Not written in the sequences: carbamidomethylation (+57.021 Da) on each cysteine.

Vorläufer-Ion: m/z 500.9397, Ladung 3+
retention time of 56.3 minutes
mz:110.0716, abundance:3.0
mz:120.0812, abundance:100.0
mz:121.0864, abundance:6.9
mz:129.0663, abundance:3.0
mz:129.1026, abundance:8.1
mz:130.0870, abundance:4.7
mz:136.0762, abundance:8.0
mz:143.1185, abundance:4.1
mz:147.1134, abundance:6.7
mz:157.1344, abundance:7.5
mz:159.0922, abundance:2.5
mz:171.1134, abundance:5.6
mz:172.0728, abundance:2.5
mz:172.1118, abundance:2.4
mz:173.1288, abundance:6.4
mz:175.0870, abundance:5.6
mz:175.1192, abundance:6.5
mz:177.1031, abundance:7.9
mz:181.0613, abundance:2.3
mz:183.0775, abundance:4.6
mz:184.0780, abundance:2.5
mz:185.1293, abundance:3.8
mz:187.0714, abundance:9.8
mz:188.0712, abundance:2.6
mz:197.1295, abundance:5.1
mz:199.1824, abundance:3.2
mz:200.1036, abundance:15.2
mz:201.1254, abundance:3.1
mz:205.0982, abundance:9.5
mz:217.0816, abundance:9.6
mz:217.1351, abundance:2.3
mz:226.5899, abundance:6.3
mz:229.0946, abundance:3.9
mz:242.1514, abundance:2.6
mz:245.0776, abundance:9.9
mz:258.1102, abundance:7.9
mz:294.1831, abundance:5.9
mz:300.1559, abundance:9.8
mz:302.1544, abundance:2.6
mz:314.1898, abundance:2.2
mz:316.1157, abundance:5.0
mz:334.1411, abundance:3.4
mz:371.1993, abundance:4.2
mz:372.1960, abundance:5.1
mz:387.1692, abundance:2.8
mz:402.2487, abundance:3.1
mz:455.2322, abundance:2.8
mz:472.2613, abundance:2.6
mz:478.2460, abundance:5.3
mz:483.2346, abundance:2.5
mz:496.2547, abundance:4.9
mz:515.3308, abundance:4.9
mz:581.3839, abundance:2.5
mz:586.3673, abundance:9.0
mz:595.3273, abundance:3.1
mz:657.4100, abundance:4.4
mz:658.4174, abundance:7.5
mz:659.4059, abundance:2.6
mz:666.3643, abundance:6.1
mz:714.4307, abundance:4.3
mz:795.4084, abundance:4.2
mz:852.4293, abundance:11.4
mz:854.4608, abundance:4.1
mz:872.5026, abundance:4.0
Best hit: DEAISIGTQALNLR (0.90)
Modified residues: none
Molecular formula: C63H109N19O23
Monoisotopic mass: 1499.7944 Da
Matched intensity: 13%
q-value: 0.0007
Neutral mass: 1499.797 Da
Order not fixed by the main ion series: D1-E2, I4-I6, G7-T8, N12-L13
What each peak is:
  175.1192 y_1
  402.2487 y_3
  515.3308 y_4
  586.3673 y_5
  714.4307 y_6
  872.5026 y_8
  245.0776 b_2
  316.1157 b_3
  217.0816 a_2

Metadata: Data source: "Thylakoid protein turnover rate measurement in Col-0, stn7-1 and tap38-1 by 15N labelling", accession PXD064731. Sample: Arabidopsis thaliana. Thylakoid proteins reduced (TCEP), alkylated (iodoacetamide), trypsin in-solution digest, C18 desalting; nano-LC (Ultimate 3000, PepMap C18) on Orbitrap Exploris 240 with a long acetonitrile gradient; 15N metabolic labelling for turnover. Experimental condition: strain: Col-0; genotype: wild type; treatment: 15N metabolic labelling. The peptides come from proteins digested with trypsin. MS/MS on Orbitrap Exploris 240, fragmentation by HCD.